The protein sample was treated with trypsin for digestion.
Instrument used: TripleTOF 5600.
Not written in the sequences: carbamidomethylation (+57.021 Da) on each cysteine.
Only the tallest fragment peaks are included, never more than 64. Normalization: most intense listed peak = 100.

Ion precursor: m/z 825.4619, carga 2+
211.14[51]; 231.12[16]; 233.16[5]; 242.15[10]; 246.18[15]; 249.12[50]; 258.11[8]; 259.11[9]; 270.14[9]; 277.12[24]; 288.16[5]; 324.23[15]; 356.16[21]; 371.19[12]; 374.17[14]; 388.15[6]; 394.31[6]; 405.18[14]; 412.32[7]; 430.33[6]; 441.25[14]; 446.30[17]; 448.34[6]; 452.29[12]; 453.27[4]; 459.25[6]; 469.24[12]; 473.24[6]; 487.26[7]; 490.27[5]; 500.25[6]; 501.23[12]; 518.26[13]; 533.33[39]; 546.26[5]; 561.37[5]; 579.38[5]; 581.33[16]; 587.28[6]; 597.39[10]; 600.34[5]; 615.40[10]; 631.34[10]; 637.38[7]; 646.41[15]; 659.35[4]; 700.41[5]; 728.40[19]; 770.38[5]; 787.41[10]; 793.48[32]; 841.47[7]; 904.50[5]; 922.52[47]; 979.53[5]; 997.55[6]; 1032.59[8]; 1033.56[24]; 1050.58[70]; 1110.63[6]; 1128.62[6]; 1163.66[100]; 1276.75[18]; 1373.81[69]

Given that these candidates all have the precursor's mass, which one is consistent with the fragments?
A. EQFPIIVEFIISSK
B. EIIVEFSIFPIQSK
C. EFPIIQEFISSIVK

EFPIIQEFISSIVK, option C. Matched fragment ions of the b and y series: 4 for A, 0 for B and 15 for C.

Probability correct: 0.99
Fragment assignments:
m/z 246.18: y2 +VK
m/z 446.30: y4 +SI
m/z 533.33: y5 +S
m/z 646.41: y6 +I
m/z 793.48: y7 +F
m/z 922.52: y8 +E
m/z 1050.58: y9 +Q
m/z 1163.66: y10 +I
m/z 1276.75: y11 +I
m/z 1373.81: y12 +P
m/z 277.12: b2 +EF
m/z 374.17: b3 +P
m/z 487.26: b4 +I
m/z 600.34: b5 +I
m/z 728.40: b6 +Q
m/z 904.50: y8-H2O
m/z 1033.56: y9-NH3
m/z 259.11: b2-H2O
m/z 356.16: b3-H2O
m/z 469.24: b4-H2O
m/z 249.12: a2
m/z 211.14: int. PI
m/z 242.15: int. IQ
m/z 258.11: int. QE
m/z 270.14: int. ISS-H2O
m/z 288.16: int. ISS
m/z 324.23: int. PII
m/z 371.19: int. IQE
m/z 405.18: int. QEF
m/z 452.29: int. PIIQ
m/z 518.26: int. IQEF
m/z 581.33: int. PIIQE